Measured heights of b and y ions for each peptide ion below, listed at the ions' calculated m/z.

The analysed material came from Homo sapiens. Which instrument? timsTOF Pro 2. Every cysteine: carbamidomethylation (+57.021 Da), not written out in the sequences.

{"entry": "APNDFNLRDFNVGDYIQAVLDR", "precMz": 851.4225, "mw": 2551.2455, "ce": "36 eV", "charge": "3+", "peakList": {"407.743": [62, "y7++"],"573.336": [28, "y5"],"575.299": [37, "y10++"],"652.805": [100, "b11++"],"701.394": [41, "y6"],"702.339": [55, "b12++"],"730.849": [21, "b13++"],"814.478": [22, "y7"],"890.952": [41, "y15++"],"977.541": [50, "y8"],"990.466": [22, "b17++"],"1043.490": [46, "b9"],"1149.590": [65, "y10"]}}

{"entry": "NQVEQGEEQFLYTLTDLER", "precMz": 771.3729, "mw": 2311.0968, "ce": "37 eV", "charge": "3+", "peakList": {"243.109": [62, "b2"],"471.220": [36, "b4"],"532.273": [19, "y4"],"599.278": [20, "b5"],"633.320": [18, "y5"],"746.404": [100, "y6"],"847.452": [22, "y7"],"914.385": [36, "b8"],"1010.515": [77, "y8"],"1042.444": [20, "b9"],"1123.599": [17, "y9"],"1189.512": [25, "b10"],"1302.596": [38, "b11"]}}

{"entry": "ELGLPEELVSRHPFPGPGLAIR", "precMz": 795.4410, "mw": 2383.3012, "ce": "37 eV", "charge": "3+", "peakList": {"300.155": [100, "b3"],"390.740": [76, "y8++"],"413.239": [32, "b4"],"510.292": [59, "b5"],"512.801": [64, "y10++"],"626.398": [17, "y6"],"659.381": [89, "y12++"],"680.865": [67, "b12++"],"683.420": [31, "y7"],"702.897": [61, "y13++"],"752.431": [49, "y14++"],"768.377": [52, "b7"],"780.473": [59, "y8"],"802.925": [69, "b14++"],"808.973": [82, "y15++"],"873.494": [87, "y16++"],"938.015": [52, "y17++"],"986.542": [99, "y18++"],"1024.594": [36, "y10"],"1043.084": [39, "y19++"],"1071.595": [59, "y20++"],"1128.137": [45, "y21++"]}}